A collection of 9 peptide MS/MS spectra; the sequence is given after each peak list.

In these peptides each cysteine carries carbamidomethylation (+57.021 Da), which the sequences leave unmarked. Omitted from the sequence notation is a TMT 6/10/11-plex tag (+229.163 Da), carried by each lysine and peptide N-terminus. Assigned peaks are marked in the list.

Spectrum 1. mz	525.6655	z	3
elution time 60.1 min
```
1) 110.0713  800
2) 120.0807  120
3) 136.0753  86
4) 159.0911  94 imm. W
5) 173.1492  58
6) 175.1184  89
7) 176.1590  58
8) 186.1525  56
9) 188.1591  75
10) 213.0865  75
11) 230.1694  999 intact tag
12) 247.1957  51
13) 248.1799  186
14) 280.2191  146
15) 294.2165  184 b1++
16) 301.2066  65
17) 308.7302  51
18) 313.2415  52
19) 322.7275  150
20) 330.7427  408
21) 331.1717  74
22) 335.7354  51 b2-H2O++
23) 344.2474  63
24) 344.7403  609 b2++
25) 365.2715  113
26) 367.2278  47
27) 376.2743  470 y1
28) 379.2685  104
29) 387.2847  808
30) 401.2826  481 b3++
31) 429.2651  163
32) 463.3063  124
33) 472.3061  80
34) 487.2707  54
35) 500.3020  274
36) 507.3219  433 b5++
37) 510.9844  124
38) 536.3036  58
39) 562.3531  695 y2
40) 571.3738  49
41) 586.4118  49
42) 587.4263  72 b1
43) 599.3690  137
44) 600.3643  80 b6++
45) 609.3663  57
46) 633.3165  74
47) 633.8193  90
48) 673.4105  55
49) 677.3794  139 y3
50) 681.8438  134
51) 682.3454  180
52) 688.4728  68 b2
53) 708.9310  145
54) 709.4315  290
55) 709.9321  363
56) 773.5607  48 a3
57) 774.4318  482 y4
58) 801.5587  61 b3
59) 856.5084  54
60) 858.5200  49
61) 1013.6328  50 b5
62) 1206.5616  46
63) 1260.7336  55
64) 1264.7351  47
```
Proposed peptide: KTLPDWK, very strong
PTMs: only the fixed ones | Matched intensity: 44% | Taxon: Mus musculus | Residues whose order the peaks leave open: none

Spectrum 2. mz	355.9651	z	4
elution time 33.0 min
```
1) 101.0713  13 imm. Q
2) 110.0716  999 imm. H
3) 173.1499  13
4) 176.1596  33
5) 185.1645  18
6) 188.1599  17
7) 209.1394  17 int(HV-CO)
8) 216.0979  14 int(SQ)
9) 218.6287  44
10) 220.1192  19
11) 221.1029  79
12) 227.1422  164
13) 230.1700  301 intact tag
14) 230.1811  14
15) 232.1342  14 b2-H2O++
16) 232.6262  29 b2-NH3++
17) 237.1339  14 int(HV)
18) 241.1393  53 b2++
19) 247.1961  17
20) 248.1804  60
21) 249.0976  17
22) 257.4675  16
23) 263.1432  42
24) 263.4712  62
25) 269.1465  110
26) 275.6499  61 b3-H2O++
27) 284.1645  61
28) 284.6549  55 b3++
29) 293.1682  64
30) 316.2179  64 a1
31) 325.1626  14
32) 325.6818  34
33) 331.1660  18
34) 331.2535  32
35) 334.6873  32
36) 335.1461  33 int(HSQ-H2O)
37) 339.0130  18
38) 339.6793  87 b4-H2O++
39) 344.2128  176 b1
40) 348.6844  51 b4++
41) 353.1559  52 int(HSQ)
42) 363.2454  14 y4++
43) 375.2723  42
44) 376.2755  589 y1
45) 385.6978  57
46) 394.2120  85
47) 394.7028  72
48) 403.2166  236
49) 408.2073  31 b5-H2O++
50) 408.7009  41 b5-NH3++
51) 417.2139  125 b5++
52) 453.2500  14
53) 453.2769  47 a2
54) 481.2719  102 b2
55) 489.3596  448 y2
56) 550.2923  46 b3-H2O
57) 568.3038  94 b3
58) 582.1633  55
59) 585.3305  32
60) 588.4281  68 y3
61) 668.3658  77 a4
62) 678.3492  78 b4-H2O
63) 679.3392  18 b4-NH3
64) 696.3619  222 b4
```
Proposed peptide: NHSQHVLK, very strong
PTMs: only the fixed ones | Matched intensity: 72% | Taxon: Mus musculus | Residues whose order the peaks leave open: none

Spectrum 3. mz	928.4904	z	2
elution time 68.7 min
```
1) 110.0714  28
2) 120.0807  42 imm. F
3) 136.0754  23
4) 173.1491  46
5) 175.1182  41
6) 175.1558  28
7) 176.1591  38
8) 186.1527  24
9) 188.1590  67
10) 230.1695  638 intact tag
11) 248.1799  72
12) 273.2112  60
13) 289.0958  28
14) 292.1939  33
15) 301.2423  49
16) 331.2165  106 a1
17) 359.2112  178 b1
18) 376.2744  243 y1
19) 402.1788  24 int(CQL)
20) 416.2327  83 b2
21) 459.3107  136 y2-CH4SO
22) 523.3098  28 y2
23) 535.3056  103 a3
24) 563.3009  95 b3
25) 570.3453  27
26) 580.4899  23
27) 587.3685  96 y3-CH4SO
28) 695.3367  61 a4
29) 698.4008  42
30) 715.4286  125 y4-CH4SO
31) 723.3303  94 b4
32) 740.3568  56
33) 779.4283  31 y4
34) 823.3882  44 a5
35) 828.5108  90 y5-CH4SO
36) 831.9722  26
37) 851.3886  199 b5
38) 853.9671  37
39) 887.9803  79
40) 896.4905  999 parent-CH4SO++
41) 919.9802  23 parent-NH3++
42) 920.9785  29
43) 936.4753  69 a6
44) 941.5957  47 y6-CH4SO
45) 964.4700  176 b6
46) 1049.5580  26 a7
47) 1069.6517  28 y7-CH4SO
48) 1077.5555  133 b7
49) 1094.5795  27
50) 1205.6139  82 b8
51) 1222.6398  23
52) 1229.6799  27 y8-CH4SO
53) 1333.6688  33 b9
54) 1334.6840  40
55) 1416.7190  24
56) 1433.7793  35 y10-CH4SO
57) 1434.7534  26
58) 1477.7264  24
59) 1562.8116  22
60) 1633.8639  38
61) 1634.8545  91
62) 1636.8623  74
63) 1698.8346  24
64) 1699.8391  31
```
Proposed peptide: EGFCQLLQQM(ox)K, very strong
PTMs: oxidation on M10 | Matched intensity: 76% | Taxon: Mus musculus | Residues whose order the peaks leave open: none

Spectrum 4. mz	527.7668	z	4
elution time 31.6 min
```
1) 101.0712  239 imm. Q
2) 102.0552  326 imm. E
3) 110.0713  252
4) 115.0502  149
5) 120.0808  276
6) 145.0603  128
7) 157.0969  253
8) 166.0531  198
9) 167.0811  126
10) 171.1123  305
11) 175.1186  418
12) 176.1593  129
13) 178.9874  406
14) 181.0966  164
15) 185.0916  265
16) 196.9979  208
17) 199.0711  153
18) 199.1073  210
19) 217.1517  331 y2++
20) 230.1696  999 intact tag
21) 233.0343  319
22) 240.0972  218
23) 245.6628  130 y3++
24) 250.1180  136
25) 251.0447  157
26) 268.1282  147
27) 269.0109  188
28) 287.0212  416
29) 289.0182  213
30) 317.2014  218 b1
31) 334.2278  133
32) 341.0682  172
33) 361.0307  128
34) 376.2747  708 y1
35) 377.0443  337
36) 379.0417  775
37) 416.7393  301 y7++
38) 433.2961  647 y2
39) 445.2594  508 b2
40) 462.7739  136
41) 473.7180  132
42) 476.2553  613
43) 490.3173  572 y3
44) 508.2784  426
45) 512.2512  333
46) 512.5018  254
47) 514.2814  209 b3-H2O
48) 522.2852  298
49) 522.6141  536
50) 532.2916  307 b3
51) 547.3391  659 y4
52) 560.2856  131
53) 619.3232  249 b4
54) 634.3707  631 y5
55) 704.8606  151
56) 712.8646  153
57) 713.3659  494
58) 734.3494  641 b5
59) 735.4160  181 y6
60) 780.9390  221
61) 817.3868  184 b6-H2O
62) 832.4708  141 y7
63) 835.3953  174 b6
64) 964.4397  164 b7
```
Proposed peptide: SQSSDTEQPSPTSGGGK, very strong
PTMs: only the fixed ones | Matched intensity: 44% | Taxon: Mus musculus | Residues whose order the peaks leave open: Q8-S10

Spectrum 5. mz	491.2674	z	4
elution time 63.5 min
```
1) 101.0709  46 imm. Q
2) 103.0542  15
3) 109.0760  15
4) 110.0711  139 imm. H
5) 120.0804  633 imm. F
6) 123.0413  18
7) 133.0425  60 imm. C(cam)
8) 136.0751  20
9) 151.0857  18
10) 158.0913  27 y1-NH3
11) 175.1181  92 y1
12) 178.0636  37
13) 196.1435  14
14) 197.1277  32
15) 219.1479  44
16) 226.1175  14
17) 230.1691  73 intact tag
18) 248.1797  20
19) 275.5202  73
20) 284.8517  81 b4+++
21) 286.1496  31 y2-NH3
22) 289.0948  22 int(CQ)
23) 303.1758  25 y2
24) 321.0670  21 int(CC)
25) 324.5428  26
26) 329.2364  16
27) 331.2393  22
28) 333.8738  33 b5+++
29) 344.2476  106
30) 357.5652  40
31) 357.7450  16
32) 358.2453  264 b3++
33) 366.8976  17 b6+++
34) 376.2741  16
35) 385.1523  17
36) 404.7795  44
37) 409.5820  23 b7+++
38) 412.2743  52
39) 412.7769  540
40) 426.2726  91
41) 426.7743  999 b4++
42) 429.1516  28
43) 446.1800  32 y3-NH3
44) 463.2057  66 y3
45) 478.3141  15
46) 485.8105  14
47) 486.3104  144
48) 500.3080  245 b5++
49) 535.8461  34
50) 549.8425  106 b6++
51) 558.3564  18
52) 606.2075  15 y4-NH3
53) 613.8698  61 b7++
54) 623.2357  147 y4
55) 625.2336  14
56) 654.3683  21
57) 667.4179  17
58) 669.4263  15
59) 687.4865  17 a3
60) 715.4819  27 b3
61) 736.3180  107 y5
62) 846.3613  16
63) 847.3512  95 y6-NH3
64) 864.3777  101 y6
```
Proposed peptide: KGAHFVQLCCQR, very strong
PTMs: only the fixed ones | Matched intensity: 69% | Taxon: Mus musculus | Residues whose order the peaks leave open: K1-A3

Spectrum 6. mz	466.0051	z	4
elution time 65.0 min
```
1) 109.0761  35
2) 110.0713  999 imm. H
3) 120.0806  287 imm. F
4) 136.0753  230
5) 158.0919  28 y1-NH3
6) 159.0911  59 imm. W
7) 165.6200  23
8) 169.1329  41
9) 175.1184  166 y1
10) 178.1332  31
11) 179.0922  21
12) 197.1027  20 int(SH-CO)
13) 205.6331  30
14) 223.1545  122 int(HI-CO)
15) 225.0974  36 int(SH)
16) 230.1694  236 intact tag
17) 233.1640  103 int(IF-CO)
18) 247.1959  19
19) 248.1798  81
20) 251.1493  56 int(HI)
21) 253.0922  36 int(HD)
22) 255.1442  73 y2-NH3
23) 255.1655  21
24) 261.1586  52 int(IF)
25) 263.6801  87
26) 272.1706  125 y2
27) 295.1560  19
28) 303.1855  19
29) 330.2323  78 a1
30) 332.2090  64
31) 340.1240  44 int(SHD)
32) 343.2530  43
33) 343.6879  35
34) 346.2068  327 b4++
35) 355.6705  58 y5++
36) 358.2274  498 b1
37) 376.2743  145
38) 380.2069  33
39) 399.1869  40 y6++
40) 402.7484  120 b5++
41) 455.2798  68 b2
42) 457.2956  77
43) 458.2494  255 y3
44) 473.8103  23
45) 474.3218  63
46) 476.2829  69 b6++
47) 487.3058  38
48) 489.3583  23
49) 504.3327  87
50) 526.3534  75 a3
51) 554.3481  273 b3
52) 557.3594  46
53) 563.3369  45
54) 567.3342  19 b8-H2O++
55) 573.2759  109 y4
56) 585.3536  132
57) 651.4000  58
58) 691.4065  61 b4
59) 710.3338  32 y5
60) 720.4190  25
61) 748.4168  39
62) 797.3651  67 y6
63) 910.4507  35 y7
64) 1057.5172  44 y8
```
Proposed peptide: QPVHIFLSHDWPR, very strong
PTMs: only the fixed ones | Matched intensity: 74% | Taxon: Mus musculus | Residues whose order the peaks leave open: none

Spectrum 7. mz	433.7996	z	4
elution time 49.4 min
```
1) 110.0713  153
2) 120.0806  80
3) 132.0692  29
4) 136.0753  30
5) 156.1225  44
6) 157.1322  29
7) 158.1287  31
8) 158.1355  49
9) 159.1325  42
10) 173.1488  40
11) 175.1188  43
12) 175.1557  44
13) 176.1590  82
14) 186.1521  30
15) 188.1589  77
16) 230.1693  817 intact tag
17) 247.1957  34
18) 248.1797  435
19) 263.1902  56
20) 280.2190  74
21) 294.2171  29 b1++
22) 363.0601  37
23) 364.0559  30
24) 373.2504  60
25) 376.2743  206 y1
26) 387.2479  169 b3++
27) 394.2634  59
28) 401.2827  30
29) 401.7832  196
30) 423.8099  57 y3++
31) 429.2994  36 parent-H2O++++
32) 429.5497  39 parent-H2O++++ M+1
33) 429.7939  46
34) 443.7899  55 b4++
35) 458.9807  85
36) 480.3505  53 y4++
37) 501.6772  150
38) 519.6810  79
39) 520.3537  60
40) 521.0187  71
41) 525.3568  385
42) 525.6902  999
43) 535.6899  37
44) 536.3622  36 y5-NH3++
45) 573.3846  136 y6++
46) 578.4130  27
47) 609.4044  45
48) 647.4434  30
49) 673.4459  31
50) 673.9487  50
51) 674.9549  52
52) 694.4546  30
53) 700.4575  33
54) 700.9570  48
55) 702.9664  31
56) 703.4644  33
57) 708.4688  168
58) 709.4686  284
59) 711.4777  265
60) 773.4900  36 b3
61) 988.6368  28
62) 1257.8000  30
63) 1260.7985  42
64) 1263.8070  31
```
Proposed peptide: KGELLKK, strong
PTMs: only the fixed ones | Matched intensity: 25% | Taxon: Mus musculus | Residues whose order the peaks leave open: G2-E3, L5-K6

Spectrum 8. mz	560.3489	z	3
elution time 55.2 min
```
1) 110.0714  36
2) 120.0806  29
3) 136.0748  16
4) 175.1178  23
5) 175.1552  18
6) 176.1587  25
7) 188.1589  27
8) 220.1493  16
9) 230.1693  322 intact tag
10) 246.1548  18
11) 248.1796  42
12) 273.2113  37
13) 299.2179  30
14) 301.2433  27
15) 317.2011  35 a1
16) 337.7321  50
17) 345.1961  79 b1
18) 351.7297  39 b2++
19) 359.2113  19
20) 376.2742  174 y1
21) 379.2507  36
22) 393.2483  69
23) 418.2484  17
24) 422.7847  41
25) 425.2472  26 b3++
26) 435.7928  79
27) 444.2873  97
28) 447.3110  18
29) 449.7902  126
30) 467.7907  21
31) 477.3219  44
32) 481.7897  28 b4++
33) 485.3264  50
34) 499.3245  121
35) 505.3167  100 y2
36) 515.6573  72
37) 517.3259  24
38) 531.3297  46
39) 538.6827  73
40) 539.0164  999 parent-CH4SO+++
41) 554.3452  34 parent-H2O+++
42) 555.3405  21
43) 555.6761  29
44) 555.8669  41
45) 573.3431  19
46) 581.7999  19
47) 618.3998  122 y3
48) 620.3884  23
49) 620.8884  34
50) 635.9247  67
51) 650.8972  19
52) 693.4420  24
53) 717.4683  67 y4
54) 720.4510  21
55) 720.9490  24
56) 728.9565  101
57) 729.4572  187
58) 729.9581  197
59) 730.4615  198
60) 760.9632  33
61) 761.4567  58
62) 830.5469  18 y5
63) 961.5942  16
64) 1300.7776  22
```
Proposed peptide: DKM(ox)LVIEK, very strong
PTMs: oxidation on M3 | Matched intensity: 45% | Taxon: Mus musculus | Residues whose order the peaks leave open: none

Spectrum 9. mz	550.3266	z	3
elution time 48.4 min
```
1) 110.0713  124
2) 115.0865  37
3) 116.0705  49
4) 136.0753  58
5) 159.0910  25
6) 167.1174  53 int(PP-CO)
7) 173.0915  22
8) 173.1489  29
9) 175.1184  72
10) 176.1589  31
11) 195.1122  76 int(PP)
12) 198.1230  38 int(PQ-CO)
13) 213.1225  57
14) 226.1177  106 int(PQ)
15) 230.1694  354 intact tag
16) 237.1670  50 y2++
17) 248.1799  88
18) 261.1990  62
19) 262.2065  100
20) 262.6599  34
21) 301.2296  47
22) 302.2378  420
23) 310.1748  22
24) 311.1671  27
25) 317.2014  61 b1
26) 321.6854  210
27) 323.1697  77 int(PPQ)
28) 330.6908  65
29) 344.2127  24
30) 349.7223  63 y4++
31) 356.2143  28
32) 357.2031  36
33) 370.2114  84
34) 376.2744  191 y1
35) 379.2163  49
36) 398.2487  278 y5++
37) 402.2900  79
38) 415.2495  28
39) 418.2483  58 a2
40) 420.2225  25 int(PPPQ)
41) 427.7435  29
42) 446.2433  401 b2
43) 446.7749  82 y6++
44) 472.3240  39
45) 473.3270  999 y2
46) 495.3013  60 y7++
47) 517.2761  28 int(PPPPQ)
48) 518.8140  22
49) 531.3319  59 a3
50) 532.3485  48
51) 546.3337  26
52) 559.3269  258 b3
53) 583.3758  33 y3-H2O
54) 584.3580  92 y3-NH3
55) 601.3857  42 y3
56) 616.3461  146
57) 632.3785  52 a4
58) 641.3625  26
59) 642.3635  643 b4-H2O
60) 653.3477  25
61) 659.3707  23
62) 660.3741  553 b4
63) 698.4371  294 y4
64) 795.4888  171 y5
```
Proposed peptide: SEITPPPPQPK, very strong
PTMs: only the fixed ones | Matched intensity: 69% | Taxon: Mus musculus | Residues whose order the peaks leave open: none

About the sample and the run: Organism(s): Mus musculus. The sample: material: CD4+ T cell blasts; extract: streptavidin affinity purification; mixed: p110δ-AviTag vs control pull-down, unstimulated vs TCR-stimulated. Digestion: trypsin. Fragmentation was carried out by HCD, with Q Exactive Plus as the instrument.